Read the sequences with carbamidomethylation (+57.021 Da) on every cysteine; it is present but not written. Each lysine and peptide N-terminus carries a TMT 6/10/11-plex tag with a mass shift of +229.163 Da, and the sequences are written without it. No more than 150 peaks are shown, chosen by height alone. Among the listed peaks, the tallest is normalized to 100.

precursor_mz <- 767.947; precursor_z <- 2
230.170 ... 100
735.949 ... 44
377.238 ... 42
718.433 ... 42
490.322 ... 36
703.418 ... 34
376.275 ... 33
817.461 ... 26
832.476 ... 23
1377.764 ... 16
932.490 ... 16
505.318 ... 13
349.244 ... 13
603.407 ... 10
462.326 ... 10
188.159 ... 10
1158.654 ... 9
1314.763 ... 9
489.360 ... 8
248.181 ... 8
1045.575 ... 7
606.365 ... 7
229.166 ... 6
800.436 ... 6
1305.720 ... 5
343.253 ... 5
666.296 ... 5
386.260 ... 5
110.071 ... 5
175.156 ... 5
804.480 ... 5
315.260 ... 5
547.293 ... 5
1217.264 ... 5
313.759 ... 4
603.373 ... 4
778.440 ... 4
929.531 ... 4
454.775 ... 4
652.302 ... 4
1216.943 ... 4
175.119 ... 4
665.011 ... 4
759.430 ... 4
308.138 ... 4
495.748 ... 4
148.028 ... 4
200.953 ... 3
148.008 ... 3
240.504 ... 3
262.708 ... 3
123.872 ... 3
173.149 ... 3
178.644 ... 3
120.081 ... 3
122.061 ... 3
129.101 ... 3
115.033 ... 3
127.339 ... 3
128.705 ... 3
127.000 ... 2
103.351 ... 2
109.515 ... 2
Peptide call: FLIDNPTEK [99%]
Modified residues: only the fixed ones | Molecular formula: C65[13C]8H117N13[15N]2O20 | Theoretical neutral mass: 1533.8808 Da | Matched intensity: 65% | Bond coverage: 8 of 8 | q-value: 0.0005 | From protein: Cleavage and polyadenylation specificity factor subunit 2 (Cpsf2, O35218) | Location: 367-375 | Observed mass: 1533.879 Da
What each peak is: tag ion = 230.170, b1 = 377.238, b4 = 718.433, b2 = 490.322, y4 = 703.418, y1 = 376.275, y5 = 817.461, b5 = 832.476, y6 = 932.490, y2 = 505.318, a1 = 349.244, b3 = 603.407, a2 = 462.326, y8 = 1158.654, y7 = 1045.575, y3 = 606.365, y5-NH3 = 800.436, a5 = 804.480, b6 = 929.531, parent-NH3 2+ = 759.430, Imm-F = 120.081

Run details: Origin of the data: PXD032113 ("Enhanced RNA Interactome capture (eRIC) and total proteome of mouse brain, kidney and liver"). Sample origin: Mus musculus. The digest was prepared with trypsin. Run on Orbitrap Fusion Lumos.